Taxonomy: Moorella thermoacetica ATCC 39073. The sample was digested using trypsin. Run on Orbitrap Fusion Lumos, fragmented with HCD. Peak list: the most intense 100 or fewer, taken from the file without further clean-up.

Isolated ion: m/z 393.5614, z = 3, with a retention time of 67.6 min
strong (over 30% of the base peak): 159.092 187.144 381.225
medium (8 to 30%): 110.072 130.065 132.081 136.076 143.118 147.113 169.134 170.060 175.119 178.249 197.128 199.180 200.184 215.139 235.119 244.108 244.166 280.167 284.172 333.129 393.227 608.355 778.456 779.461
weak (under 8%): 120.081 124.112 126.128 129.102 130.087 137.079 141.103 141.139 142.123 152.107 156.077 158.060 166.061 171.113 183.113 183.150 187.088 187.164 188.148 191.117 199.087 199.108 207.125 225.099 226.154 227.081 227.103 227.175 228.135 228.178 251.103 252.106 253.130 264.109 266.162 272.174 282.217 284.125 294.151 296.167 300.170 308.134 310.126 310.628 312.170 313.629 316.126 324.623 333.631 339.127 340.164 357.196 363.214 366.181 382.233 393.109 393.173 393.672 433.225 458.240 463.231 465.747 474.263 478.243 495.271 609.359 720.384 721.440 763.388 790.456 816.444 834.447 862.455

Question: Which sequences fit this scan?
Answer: TLWGILNPHK
Confidence: 0.99
Also possible: none

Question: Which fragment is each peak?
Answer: H immonium at 110.072, y1-H2O at 129.102, y1-NH3 at 130.087, int. GI-CO at 143.118, y1 at 147.113, W immonium at 159.092, int. GI at 171.113, a2 at 187.144, a2 13C at 188.148, y3 2+ at 191.117, b2-H2O at 197.128, int. IL-CO at 199.180, int. PH-CO at 207.125, b2 at 215.139, int. IL at 227.175, int. LN at 228.135, int. PH at 235.119, int. WG at 244.108, y2-H2O at 266.162, int. LW-CO at 272.174, y2 at 284.172, y5-NH3 2+ at 296.167, int. LW at 300.170, y3-H2O at 363.214, y3 at 381.225, b4 at 458.240, y8-NH3 2+ at 474.263, y4-NH3 at 478.243, y4 at 495.271, y5 at 608.355, y5 13C at 609.359, y6 at 721.440, y7 at 778.456, y7 13C at 779.461

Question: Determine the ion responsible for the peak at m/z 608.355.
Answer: m/z 608.355 is due to y5, that is, the last 5 residues (LNPHK), charge 1+.

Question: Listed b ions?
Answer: b2 and b4.

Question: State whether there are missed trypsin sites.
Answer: No missed cleavages.